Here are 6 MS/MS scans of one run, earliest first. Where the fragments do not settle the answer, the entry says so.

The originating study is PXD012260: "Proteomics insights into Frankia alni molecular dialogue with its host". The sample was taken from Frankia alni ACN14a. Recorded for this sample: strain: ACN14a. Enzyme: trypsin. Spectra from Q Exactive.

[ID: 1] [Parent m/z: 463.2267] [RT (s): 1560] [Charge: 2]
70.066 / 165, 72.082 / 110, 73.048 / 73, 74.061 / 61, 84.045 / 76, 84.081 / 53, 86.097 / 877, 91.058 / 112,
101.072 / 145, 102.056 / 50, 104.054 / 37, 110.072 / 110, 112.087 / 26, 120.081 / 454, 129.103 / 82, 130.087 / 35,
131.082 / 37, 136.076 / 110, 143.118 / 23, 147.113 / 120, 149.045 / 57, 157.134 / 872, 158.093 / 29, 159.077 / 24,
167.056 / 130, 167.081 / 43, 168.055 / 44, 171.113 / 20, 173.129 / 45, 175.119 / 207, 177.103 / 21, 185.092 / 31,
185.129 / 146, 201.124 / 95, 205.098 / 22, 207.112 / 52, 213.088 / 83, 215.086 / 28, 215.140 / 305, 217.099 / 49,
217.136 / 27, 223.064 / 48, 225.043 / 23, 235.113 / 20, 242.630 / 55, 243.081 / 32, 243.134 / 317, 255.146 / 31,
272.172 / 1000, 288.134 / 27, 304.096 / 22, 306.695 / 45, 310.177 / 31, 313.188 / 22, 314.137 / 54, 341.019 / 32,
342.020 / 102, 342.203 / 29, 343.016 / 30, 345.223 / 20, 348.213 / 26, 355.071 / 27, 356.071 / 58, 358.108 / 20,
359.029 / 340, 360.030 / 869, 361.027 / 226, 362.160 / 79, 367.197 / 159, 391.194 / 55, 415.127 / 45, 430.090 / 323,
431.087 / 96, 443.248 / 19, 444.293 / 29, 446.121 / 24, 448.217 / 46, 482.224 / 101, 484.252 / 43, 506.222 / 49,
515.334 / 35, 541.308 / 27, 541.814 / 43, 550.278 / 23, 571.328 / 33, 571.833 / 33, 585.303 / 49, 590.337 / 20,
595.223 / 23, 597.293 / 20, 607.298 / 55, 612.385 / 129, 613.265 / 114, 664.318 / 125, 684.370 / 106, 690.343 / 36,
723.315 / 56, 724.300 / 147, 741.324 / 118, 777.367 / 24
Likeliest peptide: AIQMDGYK - 90%
PTMs: none
Monoisotopic mass: 924.4375 Da
Share of listed intensity explained: 31%
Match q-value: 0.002
Taxon: Frankia alni
Fragment annotation: [(84.045, "immonium Q-NH3"), (84.081, "immonium K-NH3"), (86.097, "immonium L/I"), (101.072, "immonium Q"), (104.054, "immonium M"), (129.103, "y1-H2O"), (130.087, "y1-NH3"), (136.076, "immonium Y"), (147.113, "y1"), (157.134, "a2"), (185.129, "b2"), (304.096, "MDG internal"), (310.177, "y2"), (313.188, "b3"), (362.160, "y6-H2O 2+"), (367.197, "y3"), (482.224, "y4"), (613.265, "y5"), (723.315, "y6-H2O"), (724.300, "y6-NH3"), (741.324, "y6")]

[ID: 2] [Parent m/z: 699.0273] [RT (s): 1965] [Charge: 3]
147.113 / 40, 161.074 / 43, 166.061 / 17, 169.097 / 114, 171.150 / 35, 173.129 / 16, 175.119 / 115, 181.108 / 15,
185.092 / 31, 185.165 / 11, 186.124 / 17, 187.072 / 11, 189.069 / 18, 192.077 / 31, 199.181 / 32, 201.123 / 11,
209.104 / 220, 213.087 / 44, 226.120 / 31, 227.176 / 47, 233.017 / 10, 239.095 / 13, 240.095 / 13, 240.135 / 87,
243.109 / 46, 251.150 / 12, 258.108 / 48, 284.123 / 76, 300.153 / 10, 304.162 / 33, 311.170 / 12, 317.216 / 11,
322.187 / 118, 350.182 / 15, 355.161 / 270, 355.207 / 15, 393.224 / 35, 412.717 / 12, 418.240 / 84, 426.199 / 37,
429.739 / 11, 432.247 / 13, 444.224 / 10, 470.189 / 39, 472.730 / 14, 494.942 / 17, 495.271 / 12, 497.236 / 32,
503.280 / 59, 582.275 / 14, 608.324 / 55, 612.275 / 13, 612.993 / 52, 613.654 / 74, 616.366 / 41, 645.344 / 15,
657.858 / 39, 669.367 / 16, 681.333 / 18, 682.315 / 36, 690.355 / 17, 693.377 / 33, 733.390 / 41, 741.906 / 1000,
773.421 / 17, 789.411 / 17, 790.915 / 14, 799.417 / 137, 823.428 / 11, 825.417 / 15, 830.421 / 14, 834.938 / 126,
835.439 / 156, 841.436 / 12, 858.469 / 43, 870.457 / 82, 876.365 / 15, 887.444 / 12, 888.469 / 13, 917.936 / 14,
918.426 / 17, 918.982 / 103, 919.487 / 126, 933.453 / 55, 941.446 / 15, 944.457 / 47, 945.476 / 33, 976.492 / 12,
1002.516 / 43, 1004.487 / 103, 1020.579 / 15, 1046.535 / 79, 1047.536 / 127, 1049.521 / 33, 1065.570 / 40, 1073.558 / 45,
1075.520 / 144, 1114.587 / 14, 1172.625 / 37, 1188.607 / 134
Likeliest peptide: AADPAADPAVSSPAALRDTAAR picked at isotope +1 - 99%
PTMs: none
Monoisotopic mass: 2093.0501 Da
Share of listed intensity explained: 56%
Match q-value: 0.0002
Taxon: Frankia alni
Fragment annotation: [(169.097, "PA internal"), (175.119, "y1"), (185.092, "SP internal"), (187.072, "AD internal"), (213.087, "DP internal"), (240.095, "b3-H2O"), (240.135, "PAA internal"), (258.108, "b3"), (284.123, "ADP internal"), (355.161, "b4"), (418.240, "y4"), (426.199, "b5"), (497.236, "b6"), (608.324, "y12 2+"), (612.993, "y19 3+"), (657.858, "y13 2+"), (693.377, "y14 2+"), (733.390, "y15-NH3 2+"), (741.906, "y15 2+"), (799.417, "y16 2+"), (834.938, "y17 2+"), (835.439, "y17 2+ isotope"), (870.457, "y18 2+"), (918.982, "y19 2+"), (919.487, "y19 2+ isotope"), (976.492, "y20 2+"), (1047.536, "parent 2+")]

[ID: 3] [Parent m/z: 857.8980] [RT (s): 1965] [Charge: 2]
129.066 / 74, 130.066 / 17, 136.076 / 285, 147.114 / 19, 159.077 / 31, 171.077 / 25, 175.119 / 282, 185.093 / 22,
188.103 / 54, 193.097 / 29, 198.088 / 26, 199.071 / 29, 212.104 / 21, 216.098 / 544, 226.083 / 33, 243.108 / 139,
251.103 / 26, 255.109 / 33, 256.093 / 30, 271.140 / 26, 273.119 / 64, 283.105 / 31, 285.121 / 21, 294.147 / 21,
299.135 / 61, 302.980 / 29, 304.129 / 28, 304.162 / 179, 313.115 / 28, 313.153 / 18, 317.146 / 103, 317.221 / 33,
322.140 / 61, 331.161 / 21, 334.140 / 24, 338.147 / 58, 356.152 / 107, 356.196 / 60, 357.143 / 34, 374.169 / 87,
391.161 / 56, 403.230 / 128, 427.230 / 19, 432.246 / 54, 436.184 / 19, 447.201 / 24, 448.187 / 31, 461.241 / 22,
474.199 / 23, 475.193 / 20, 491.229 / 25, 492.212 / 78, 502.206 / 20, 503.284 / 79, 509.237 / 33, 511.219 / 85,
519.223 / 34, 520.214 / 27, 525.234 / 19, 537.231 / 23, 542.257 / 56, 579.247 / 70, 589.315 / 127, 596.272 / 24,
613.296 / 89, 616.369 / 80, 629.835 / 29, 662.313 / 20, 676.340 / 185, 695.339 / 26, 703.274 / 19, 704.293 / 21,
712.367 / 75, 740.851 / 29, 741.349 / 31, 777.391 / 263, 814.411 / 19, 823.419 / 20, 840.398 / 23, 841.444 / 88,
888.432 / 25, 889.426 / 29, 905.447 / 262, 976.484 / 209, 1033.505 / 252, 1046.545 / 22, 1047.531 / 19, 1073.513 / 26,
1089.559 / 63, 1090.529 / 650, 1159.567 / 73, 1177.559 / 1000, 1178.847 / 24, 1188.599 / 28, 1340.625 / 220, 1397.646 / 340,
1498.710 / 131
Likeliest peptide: TNTGYSGGAQTSWVER picked at isotope +1 - 99%
PTMs: none
Monoisotopic mass: 1712.7754 Da
Share of listed intensity explained: 70%
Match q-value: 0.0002
Taxon: Frankia alni
Fragment annotation: [(129.066, "GA internal"), (136.076, "immonium Y"), (159.077, "TG internal"), (175.119, "y1"), (188.103, "a2"), (198.088, "b2-H2O"), (199.071, "b2-NH3"), (216.098, "b2"), (251.103, "YS internal"), (255.109, "NTG-H2O internal"), (273.119, "NTG internal"), (299.135, "b3-H2O"), (304.129, "TGY-H2O internal"), (304.162, "y2"), (317.146, "b3"), (322.140, "TGY internal"), (357.143, "b4-NH3"), (374.169, "b4"), (403.230, "y3"), (436.184, "NTGY internal"), (509.237, "a5"), (519.223, "b5-H2O"), (537.231, "b5"), (589.315, "y4"), (676.340, "y5"), (740.851, "y14-H2O 2+"), (741.349, "y14-H2O 2+ isotope"), (777.391, "y6"), (905.447, "y7"), (976.484, "y8"), (1033.505, "y9"), (1090.529, "y10"), (1177.559, "y11"), (1340.625, "y12"), (1397.646, "y13")]

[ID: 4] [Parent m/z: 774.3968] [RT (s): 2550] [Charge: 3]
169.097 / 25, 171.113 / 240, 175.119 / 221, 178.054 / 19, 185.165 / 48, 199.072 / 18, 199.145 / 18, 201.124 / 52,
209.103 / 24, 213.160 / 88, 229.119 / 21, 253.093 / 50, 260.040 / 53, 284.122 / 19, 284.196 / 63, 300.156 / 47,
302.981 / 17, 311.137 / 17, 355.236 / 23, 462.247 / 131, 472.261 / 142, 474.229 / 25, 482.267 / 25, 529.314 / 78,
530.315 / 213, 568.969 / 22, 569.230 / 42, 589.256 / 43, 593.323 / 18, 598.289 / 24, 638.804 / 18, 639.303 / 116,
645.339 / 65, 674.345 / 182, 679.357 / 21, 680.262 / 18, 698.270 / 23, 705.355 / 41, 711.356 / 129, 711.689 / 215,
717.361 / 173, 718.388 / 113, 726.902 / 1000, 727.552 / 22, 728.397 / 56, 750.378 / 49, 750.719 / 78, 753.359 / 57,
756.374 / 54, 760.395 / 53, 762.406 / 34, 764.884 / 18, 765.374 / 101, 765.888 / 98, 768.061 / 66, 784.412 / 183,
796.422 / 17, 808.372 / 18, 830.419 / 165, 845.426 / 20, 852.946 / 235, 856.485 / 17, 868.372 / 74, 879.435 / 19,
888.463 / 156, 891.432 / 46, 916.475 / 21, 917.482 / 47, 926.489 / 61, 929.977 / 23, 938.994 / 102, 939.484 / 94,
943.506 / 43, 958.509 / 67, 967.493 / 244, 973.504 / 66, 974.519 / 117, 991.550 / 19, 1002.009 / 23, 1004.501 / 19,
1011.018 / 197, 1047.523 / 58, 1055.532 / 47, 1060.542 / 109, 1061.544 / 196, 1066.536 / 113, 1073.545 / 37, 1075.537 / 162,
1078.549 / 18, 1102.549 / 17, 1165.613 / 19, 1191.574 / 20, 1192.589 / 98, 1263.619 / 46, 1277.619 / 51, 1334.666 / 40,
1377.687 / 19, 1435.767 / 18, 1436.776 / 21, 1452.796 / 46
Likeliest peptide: AVESGTAHDPAVLEPLRDTWR picked at isotope +1 - 99%
PTMs: none
Monoisotopic mass: 2319.1608 Da
Share of listed intensity explained: 58%
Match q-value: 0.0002
Taxon: Frankia alni
Fragment annotation: [(169.097, "PA internal"), (171.113, "b2"), (175.119, "y1"), (185.165, "VL-CO internal"), (201.124, "VE-CO internal"), (209.103, "AH internal"), (213.160, "VL internal"), (229.119, "VE internal"), (253.093, "HD internal"), (284.122, "DPA internal"), (284.196, "AVL internal"), (300.156, "b3"), (462.247, "y3"), (472.261, "y7 2+"), (593.323, "y9 2+"), (598.289, "b7-H2O"), (674.345, "y18 3+"), (717.361, "y19 3+"), (718.388, "y12-NH3 2+"), (726.902, "y12 2+"), (753.359, "b8"), (768.061, "parent-H2O 3+"), (784.412, "y13 2+"), (852.946, "y14 2+"), (868.372, "b9"), (888.463, "y15 2+"), (926.489, "y7-NH3"), (929.977, "b18 2+"), (938.994, "y16 2+"), (943.506, "y7"), (967.493, "y17 2+"), (1002.009, "y18-H2O 2+"), (1011.018, "y18 2+"), (1055.532, "y8-NH3"), (1066.536, "y19-H2O 2+"), (1073.545, "b20 2+"), (1075.537, "y19 2+"), (1435.767, "y12-NH3"), (1436.776, "y12-NH3 isotope"), (1452.796, "y12")]

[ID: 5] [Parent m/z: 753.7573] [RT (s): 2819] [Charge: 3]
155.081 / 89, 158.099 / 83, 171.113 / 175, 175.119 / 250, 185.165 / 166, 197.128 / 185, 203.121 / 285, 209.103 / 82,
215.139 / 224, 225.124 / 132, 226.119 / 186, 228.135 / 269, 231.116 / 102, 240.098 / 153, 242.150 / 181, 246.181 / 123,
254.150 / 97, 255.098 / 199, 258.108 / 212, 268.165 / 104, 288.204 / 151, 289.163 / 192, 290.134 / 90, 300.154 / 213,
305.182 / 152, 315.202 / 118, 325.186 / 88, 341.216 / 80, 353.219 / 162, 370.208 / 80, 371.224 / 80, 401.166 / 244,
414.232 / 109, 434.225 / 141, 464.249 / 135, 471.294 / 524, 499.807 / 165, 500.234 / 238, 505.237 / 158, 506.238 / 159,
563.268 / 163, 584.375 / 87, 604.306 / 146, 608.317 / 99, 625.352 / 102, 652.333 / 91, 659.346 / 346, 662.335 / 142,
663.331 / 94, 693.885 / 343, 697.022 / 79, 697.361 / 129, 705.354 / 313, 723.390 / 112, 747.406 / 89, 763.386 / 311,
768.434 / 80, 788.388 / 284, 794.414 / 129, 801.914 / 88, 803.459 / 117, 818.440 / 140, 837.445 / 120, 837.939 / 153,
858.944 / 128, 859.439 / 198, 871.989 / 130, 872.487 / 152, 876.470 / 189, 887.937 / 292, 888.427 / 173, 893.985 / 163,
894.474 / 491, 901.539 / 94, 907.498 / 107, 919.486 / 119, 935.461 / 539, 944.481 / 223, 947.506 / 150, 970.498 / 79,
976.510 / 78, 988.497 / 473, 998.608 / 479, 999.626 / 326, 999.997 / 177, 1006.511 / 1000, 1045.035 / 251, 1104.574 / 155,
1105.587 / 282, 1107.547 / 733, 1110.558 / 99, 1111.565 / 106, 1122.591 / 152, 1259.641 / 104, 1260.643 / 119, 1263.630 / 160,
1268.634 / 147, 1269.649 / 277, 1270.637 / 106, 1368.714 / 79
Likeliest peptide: AGTTALHAALSQHPGLFLPQVK picked at isotope +2 - 99%
PTMs: none
Monoisotopic mass: 2256.2379 Da
Share of listed intensity explained: 21%
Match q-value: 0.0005
Taxon: Frankia alni
Fragment annotation: [(246.181, "y2"), (471.294, "y4"), (499.807, "y9 2+"), (584.375, "y5"), (652.333, "b7"), (705.354, "b8-H2O"), (723.390, "b8"), (747.406, "parent-NH3 3+"), (794.414, "b9"), (803.459, "y15 2+"), (837.445, "b17 2+"), (871.989, "y16 2+"), (872.487, "y16 2+ isotope"), (893.985, "b18 2+"), (901.539, "y8"), (907.498, "b10"), (976.510, "b11-H2O"), (998.608, "y9"), (1104.574, "b12-H2O"), (1105.587, "b12-H2O isotope"), (1122.591, "b12"), (1259.641, "b13"), (1260.643, "b13 isotope")]

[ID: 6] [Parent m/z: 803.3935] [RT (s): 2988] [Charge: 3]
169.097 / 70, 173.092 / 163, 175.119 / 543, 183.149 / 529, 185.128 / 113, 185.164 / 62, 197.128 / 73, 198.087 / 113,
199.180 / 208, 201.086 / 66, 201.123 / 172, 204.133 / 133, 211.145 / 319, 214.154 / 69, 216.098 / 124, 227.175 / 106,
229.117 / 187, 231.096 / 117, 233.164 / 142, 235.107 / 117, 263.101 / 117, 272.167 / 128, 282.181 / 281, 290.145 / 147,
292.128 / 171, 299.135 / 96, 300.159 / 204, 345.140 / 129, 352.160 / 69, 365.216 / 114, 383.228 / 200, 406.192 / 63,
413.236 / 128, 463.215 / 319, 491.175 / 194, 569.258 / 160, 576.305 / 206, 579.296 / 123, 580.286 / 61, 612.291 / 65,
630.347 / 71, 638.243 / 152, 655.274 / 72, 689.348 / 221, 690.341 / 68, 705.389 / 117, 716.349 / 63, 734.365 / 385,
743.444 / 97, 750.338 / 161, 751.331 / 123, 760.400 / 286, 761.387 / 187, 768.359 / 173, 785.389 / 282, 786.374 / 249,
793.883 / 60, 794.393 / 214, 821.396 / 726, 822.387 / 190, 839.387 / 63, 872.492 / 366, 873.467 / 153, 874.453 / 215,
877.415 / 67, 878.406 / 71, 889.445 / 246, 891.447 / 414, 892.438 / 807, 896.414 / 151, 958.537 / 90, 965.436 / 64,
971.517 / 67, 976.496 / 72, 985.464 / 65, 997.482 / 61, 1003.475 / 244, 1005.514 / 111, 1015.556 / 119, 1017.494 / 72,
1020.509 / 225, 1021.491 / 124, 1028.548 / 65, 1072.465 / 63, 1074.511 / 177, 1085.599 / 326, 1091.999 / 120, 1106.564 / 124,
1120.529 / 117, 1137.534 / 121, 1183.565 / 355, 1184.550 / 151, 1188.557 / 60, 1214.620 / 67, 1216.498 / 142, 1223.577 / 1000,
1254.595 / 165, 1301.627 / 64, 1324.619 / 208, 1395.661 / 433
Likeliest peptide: APGDLDRVFFTNGGAEATENAVR picked at isotope +1 - 75% or APGDLDRVFFTN(deam)GGAEATENAVR - 10%
Taxon: Frankia alni
Fragment annotation (first sequence): [(169.097, "b2"), (175.119, "y1"), (569.258, "b6"), (689.348, "y6"), (760.400, "y7"), (889.445, "y8"), (1017.494, "y10"), (1074.511, "y11"), (1188.557, "y12")]